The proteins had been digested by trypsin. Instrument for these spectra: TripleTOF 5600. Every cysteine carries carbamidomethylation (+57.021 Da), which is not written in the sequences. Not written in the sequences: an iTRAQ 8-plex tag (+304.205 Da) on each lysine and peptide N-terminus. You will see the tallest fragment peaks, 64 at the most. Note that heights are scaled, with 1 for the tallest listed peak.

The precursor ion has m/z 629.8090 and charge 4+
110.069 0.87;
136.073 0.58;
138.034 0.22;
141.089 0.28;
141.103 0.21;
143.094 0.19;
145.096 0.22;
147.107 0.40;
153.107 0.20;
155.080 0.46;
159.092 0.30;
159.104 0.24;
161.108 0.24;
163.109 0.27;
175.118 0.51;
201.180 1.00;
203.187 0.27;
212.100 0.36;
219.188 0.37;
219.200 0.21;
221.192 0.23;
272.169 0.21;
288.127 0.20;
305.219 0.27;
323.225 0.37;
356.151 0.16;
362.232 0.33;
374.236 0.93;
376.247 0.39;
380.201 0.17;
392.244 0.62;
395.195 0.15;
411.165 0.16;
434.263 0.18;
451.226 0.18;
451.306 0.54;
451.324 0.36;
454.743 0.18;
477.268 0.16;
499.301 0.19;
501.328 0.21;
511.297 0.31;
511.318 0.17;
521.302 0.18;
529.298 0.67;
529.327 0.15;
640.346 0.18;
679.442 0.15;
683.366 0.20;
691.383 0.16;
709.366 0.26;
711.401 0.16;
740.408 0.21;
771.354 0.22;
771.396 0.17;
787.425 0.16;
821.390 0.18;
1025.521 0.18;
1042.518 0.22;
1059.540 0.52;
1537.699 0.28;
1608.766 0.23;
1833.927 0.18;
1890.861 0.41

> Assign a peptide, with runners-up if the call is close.
SHPGGPAASEFDWGTGETPRR
Match confidence: almost certain
Lower-ranked matches: -

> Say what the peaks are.
110.07 imm. H; 159.09 imm. W; 175.12 y1; 392.24 b1; 451.23 int(PGGPAA); 454.74 b7++; 511.30 b2-H2O; 511.32 y4-H2O; 529.30 b2; 529.33 y4; 640.35 y5-H2O; 683.37 b4; 740.41 b5; 1042.52 y9-NH3; 1059.54 y9; 1537.70 y13; 1608.77 y14; 1890.86 y18

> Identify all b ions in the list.
b1, b2, b4, b5 and b7.

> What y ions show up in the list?
y1, y4, y9, y13, y14 and y18.